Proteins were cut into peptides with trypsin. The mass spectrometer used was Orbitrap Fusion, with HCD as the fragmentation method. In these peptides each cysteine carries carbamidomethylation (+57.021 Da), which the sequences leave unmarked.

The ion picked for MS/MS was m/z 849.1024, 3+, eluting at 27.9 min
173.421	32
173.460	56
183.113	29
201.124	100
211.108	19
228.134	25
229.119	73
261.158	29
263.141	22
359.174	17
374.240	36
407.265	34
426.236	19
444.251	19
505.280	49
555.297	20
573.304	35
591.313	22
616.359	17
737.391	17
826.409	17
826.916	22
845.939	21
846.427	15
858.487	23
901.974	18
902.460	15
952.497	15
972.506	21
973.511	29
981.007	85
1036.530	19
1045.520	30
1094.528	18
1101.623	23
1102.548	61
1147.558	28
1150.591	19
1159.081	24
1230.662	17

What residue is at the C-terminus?
K = lysine.

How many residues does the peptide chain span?
Residues: 23.

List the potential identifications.
EVINEGTLTDDKEKDLEEIGGLK
Match confidence: 0.99

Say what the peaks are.
201.124,a2
211.108,b2-H2O
228.134,internal IN
229.119,b2
374.240,y4
616.359,y6
737.391,y13²⁺
858.487,y8
901.974,y16²⁺
952.497,y17²⁺
972.506,y18-NH3²⁺
973.511,y9
981.007,y18²⁺
1036.530,y19-H2O²⁺
1045.520,y19²⁺
1101.623,y10
1102.548,y20²⁺
1150.591,y21-NH3²⁺
1159.081,y21²⁺
1230.662,y11

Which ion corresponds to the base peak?
The ion a2 gives the peak at m/z 201.124; it corresponds to the first 2 residues (EV), charge 1+, minus CO.

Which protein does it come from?
Autotransporter beta-domain protein (HMPREF0397_1283, D5RDJ8), residues 427 to 449.

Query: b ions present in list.
b2.